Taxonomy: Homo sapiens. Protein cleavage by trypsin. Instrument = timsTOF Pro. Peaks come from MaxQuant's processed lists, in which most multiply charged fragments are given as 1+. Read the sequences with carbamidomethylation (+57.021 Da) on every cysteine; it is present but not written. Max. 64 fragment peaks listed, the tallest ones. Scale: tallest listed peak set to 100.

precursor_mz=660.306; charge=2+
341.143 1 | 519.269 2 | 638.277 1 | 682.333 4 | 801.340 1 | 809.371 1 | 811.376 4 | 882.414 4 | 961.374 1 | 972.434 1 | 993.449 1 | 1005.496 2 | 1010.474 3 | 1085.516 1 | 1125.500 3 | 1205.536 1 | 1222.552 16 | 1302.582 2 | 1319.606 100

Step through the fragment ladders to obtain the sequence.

For the precursor at m/z 660.306 in charge state 2+, the neutral mass is 1318.597 Da.

y series, C-terminal end first, starting from the mass of water plus a proton (19.018):
y(n) 519.269: +500.251 = a gap (residues unknown)
y(n) 682.333: +163.064 = Y
y(n) 811.376: +129.043 = E
y(n) 882.414: +71.038 = A
y(n) 1010.474: +128.060 = Q
y(n) 1125.500: +115.026 = D
y(n) 1222.552: +97.052 = P
Last y ion to MH+: 97.05 = P

For the b series, read from the N-terminus and start from a proton (1.007):
b(n) 638.277: +637.270 = a gap (residues unknown)
b(n) 801.340: +163.063 = Y
b(n) 961.374: +160.034 = C(+57.02)
From: last b ion; to: whole peptide (MH+ - H2O); difference: 340.22 = a gap (residues unknown)

Result: PPDQAEYC(340.22 Da), incomplete where a mass is shown.

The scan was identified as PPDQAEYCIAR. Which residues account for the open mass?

IAR weighs 340.222, for the gap of 340.22.
The peptide's calculated mass is 1318.598 Da.

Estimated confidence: very high, 99%
Peak assignments:
* 341.143 = internal-PDQ
* 519.269 = y4
* 638.277 = b6
* 682.333 = y5
* 801.340 = b7
* 811.376 = y6
* 882.414 = y7
* 961.374 = b8
* 993.449 = y8-NH3
* 1010.474 = y8
* 1125.500 = y9
* 1222.552 = y10
* 1319.606 = parent